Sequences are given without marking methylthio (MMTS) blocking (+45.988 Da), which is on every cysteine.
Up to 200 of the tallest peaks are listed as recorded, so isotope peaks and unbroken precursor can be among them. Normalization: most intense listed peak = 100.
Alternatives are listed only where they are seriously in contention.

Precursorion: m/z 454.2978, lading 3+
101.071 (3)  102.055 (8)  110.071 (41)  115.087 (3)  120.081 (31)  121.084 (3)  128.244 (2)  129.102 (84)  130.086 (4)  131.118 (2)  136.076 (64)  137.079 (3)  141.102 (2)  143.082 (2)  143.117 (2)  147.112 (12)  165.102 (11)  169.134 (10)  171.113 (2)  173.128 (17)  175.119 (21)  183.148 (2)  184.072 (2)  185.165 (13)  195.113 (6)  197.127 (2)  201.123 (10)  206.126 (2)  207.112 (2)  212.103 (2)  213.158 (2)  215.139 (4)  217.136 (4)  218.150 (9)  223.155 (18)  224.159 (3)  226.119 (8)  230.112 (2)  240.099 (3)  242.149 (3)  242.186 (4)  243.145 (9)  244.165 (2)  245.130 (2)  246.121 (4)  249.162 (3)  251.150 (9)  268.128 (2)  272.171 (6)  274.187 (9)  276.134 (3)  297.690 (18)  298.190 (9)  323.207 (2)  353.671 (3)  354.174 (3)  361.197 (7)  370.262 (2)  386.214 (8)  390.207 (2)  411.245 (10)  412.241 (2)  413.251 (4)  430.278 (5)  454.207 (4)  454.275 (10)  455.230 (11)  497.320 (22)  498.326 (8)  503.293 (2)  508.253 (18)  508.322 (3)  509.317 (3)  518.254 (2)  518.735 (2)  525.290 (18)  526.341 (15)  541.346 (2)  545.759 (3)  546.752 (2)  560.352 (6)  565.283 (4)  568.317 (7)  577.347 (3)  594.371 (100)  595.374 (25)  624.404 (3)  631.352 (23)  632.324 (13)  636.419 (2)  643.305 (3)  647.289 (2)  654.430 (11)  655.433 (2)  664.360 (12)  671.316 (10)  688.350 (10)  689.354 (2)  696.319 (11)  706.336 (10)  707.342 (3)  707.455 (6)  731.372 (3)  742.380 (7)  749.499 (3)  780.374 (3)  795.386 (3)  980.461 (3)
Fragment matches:
  141.102 b3-H2O++
  175.119 y1
  242.186 b2
  249.162 y4++
  272.171 y2
  297.690 y5++
  298.190 y5++ iso1
  323.207 PPK internal
  413.251 KGIN internal
  497.320 y4
  498.326 y4 iso1
  508.322 b5-H2O
  560.352 y10++
  577.347 y5-NH3
  594.371 y5
  595.374 y5 iso1
  624.404 y11++
  636.419 b6-H2O
  654.430 b6
  655.433 b6 iso1
  707.455 y6
  749.499 b7-H2O
Proposed peptide: IKGINKIPPKPR
Est. probability: 98%
Calculated monoisotopic mass: 1359.8714 Da; Backbone bonds with an ion: 7 of 11; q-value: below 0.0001; Observed mass: 1359.872 Da

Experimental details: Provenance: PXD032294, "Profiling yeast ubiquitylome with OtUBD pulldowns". Sample: Saccharomyces cerevisiae. The sample: material: whole cell lysate, affinity pulldown eluate; medium: YPD; time: mid-exponential phase. Enzymatic digestion was performed using trypsin. Measured on Q Exactive.